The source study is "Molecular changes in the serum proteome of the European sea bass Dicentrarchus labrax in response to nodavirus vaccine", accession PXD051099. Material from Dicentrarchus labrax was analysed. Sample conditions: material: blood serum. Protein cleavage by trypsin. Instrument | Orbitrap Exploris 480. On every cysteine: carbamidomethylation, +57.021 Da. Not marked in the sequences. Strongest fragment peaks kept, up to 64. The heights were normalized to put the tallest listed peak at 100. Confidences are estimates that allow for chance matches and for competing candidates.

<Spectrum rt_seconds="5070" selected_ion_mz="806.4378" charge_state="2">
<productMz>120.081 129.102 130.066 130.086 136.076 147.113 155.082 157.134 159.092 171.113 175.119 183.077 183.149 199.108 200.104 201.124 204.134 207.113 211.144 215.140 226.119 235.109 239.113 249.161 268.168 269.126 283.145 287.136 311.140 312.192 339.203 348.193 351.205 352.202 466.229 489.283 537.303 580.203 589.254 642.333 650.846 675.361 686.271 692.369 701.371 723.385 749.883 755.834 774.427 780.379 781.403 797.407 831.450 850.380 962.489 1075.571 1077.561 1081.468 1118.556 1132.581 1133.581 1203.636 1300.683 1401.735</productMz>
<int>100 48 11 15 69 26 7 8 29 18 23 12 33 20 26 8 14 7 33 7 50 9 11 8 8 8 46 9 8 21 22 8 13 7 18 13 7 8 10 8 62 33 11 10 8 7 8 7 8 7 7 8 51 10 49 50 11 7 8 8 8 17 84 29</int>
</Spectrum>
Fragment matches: 159.092 (immonium W); 171.113 (internal AV); 175.119 (y1); 183.149 (a2); 199.108 (internal PT); 211.144 (b2); 226.119 (internal PQ); 312.192 (b3); 339.203 (internal PQL); 489.283 (y5); 537.303 (b5); 642.333 (y12-NH3++); 650.846 (y12++); 675.361 (y6); 692.369 (y13-H2O++); 701.371 (y13++); 774.427 (y7); 831.450 (y8); 962.489 (y9); 1075.571 (y10); 1203.636 (y11); 1300.683 (y12); 1401.735 (y13)
Match: LPTPQLMGVWGSAVR
Confidence: 99%
Close rivals: none found
Molecular formula: C73H118N20O19S; Monoisotopic mass: 1610.8603 Da; Error: +0.5 ppm; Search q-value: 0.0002; Precursor neutral mass: 1610.861 Da; Order taken from the database: L1-P2, G11-V14